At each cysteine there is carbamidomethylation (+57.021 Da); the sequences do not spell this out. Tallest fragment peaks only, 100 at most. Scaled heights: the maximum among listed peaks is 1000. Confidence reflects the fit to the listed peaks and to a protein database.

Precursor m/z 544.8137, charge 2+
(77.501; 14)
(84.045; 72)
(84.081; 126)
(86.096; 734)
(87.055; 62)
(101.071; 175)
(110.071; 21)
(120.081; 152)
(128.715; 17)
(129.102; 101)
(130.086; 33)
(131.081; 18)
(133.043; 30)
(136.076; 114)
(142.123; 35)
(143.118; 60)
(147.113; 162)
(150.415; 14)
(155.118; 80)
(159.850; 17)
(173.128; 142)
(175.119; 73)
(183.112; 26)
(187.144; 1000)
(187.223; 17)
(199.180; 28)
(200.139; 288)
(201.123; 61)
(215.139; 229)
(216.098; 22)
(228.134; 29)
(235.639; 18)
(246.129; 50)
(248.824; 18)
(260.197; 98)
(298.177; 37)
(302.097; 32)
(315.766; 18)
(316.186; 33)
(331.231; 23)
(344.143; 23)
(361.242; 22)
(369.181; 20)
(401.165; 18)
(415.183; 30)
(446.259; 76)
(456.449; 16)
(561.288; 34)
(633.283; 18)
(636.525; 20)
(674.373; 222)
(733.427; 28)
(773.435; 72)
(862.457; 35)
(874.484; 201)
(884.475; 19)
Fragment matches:
K-NH3 immonium 84.081
L/I immonium 86.096
y1-H2O 129.102
y1-NH3 130.086
y1 147.113
internal TV-CO 173.128
internal TV-H2O 183.112
a2 187.144
internal TV 201.123
b2 215.139
y2 260.197
b3-H2O 298.177
internal DDA 302.097
b3 316.186
y3 331.231
internal IDD 344.143
internal IDDA 415.183
y4 446.259
y5 561.288
y6 674.373
y7 773.435
y8 874.484
Assignment: TLTVIDDALK - 99%
Modifications: none
Chemical formula: C48H85N11O17
Calculated monoisotopic mass: 1087.6125 Da
Source protein: DNA polymerase III subunit alpha (dnaE, P56157)
Neutral mass: 1087.613 Da
Order not fixed by the main ion series: T1-L2

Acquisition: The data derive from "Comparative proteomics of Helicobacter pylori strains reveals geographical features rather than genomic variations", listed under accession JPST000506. Recorded for this sample: organism: Helicobacter pylori. Protein cleavage by trypsin.